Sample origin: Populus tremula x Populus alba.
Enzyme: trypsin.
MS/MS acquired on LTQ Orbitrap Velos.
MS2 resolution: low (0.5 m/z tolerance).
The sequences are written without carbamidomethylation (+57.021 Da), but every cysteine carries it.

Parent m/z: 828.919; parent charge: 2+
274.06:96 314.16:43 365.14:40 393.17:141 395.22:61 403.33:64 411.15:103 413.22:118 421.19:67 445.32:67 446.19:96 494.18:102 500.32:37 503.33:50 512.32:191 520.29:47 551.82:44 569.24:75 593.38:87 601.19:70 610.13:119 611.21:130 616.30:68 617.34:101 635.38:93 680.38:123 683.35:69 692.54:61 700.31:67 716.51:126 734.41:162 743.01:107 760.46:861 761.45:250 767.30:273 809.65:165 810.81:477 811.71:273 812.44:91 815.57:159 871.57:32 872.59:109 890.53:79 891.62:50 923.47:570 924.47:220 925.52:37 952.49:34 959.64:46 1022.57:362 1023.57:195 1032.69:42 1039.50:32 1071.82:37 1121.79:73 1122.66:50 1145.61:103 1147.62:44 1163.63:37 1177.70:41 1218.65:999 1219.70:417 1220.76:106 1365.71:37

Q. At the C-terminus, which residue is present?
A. K = lysine.

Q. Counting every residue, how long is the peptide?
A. 16 residues.

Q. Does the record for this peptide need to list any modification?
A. Yes. Modification(s): oxidation on M14.

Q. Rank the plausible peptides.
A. FGSFPVVVGSSVEM[Oxidation]AK
Conf.: 99%

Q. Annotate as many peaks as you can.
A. [(274.06, "b_3-H2O"), (365.14, "y_3"), (411.15, "a_4"), (421.19, "b_4-H2O"), (494.18, "y_4"), (593.38, "y_5"), (610.13, "y_12²⁺"), (617.34, "b_6-H2O"), (635.38, "b_6"), (680.38, "y_6"), (683.35, "y_13²⁺"), (716.51, "b_7-H2O"), (734.41, "b_7"), (767.30, "y_7"), (890.53, "b_9"), (891.62, "b_9 isotope"), (923.47, "y_9"), (924.47, "y_9 isotope"), (959.64, "b_10-H2O"), (1022.57, "y_10"), (1023.57, "y_10 isotope"), (1145.61, "b_12-H2O"), (1163.63, "b_12"), (1218.65, "y_12"), (1219.70, "y_12 isotope"), (1365.71, "y_13")]

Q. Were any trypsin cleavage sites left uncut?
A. No, none.

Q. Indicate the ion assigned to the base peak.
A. That peak, m/z 1218.65, is y_12: the last 12 residues (PVVVGSSVEMAK), charge 1+.

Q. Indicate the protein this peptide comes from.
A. Uncharacterized protein (POPTR_003G066400v4, A0ACC0T875, Populus trichocarpa), residues 92 to 107 (other genes whose proteins hold it: 3).